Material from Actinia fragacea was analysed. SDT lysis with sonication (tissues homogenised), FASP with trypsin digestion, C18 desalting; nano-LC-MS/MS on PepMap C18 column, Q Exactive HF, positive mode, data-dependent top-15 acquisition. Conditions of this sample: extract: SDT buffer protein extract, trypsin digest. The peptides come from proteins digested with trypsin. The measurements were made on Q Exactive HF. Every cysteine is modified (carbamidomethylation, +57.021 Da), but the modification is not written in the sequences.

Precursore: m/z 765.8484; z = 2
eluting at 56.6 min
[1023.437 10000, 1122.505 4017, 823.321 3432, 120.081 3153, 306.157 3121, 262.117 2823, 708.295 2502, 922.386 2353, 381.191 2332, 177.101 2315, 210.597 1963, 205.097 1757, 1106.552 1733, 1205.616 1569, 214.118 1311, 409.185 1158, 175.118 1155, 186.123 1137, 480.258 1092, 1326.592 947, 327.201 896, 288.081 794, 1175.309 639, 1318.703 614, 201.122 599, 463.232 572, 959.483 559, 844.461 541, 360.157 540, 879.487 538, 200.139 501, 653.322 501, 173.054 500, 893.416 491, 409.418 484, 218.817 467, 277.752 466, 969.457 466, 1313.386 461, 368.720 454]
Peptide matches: {"GFGFVTVDSAEDMR": "firm, 99%"}
PTMs: none; Chemical formula: C66H99N17O23S; Mass error: +0.1 ppm; Share of listed intensity explained: 68%; Bond coverage: 9 of 13; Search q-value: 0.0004
Fragment assignments:
mz,ion
120.081,imm(F)
175.118,y1
177.101,a2
201.122,VT internal
205.097,b2
262.117,b3
306.157,y2
381.191,a4
409.185,b4
708.295,y6
823.321,y7
922.386,y8
1023.437,y9
1122.505,y10
1326.592,y12
Apparently also in the isolation window: NVIVFDQNGIGISR, 2+, precursor 766.41. Ions: b2 214.118, b3 327.201, y8 844.461, y9 959.483, y10 1106.552, y11 1205.616, y12 1318.703